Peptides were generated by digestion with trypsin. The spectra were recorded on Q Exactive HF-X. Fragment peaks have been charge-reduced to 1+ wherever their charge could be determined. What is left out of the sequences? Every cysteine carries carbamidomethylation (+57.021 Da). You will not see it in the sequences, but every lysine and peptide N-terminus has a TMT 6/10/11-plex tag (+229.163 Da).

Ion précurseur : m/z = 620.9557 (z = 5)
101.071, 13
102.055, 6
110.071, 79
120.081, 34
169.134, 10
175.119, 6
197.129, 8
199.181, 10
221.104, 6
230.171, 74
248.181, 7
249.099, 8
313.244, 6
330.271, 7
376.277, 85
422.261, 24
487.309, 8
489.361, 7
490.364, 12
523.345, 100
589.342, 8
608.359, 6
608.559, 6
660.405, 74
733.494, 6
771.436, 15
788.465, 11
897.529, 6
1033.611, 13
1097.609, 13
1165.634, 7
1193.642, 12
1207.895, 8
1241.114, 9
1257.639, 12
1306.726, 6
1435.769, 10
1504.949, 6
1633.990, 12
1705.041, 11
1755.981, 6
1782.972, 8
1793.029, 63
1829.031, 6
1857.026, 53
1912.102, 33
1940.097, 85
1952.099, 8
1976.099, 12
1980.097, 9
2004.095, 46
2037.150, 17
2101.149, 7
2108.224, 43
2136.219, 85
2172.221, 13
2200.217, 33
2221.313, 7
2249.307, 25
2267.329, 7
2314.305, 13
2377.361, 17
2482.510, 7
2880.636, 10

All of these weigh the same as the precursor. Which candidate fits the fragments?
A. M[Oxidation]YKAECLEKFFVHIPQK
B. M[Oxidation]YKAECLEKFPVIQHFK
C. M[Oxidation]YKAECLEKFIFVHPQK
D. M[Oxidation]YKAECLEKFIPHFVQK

B, peptide M[Oxidation]YKAECLEKFPVIQHFK.

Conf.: 0.99
What each peak is:
523.345  y2+
1940.097  b10-CH4SO+
2136.219  b12-CH4SO+
376.277  y1+
110.071  H immonium
230.171  intact tag
660.405  y3+
1793.029  b9-CH4SO+
1857.026  b9+
2004.095  b10+
120.081  F immonium
2200.217  b12+
2249.307  b13-CH4SO+
2377.361  b14-CH4SO+
2037.150  b11-CH4SO+
771.436  y4-NH3+
1033.611  b5-CH4SO+
2172.221  a12+
101.071  Q immonium
1097.609  b5+
1193.642  b6-CH4SO+
1976.099  a10+
1257.639  b6+
788.465  y4+
1435.769  b8-CH4SO+
169.134  PV-CO internal
197.129  PV internal
487.309  EK internal
2101.149  b11+
1306.726  b7-CH4SO+
897.529  b3+
1829.031  a9+
102.055  E immonium